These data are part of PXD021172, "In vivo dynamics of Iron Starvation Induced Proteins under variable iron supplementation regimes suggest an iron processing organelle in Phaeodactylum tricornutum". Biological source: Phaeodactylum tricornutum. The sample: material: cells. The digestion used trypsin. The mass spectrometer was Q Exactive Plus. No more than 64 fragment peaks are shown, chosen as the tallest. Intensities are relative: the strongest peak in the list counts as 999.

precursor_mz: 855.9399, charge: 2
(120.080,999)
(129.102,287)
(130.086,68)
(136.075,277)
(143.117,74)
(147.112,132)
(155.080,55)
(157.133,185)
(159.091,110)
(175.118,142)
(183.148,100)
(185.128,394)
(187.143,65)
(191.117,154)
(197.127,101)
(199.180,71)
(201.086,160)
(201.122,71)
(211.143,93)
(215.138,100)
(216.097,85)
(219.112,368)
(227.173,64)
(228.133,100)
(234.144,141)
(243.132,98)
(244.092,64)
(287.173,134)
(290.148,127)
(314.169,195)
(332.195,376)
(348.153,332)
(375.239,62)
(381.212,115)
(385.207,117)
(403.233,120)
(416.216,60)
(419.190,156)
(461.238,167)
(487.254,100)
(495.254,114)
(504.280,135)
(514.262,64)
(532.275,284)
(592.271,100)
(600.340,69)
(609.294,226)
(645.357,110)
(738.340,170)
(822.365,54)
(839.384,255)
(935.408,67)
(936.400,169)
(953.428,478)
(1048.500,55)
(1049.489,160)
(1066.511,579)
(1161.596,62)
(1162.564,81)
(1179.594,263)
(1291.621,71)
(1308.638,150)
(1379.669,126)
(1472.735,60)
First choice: LAFAEILNTENNFSK (confident)
Elemental formula: C77H119N19O25; Calculated monoisotopic mass: 1709.8625 Da; Explained intensity: 84%; Bond coverage: 13 of 14; Taxon: Phaeodactylum tricornutum; Measured neutral mass: 1709.865 Da; Residues the ladder does not order: L1-A2
Matched peaks:
| m/z | ion |
|---|---|
| 147.112 | y1 |
| 234.144 | y2 |
| 381.212 | y3 |
| 495.254 | y4 |
| 609.294 | y5 |
| 738.340 | y6 |
| 839.384 | y7 |
| 953.428 | y8 |
| 1066.511 | y9 |
| 1179.594 | y10 |
| 1308.638 | y11 |
| 1379.669 | y12 |
| 185.128 | b2 |
| 332.195 | b3 |
| 403.233 | b4 |
| 532.275 | b5 |
| 645.357 | b6 |
| 129.102 | y1-18 |
| 130.086 | y1-17 |
| 592.271 | y5-17 |
| 822.365 | y7-17 |
| 935.408 | y8-18 |
| 936.400 | y8-17 |
| 1048.500 | y9-18 |
| 1049.489 | y9-17 |
| 1162.564 | y10-17 |
| 1291.621 | y11-17 |
| 514.262 | b5-18 |
| 157.133 | a2 |
| 375.239 | a4 |
| 504.280 | a5 |
| 191.117 | internal-AF-28 |
| 199.180 | internal-IL-28 |
| 201.086 | internal-AE |
| 215.138 | internal-EI-28 |
| 216.097 | internal-NT |
| 219.112 | internal-AF |
| 227.173 | internal-IL |
| 228.133 | internal-LN |
| 243.132 | internal-EI |
| 244.092 | internal-EN |
| 290.148 | internal-AFA |
| 314.169 | internal-AEI |
| 348.153 | internal-FAE |
| 419.190 | internal-AFAE |
| 461.238 | internal-FAEI |
| 120.080 | imm F |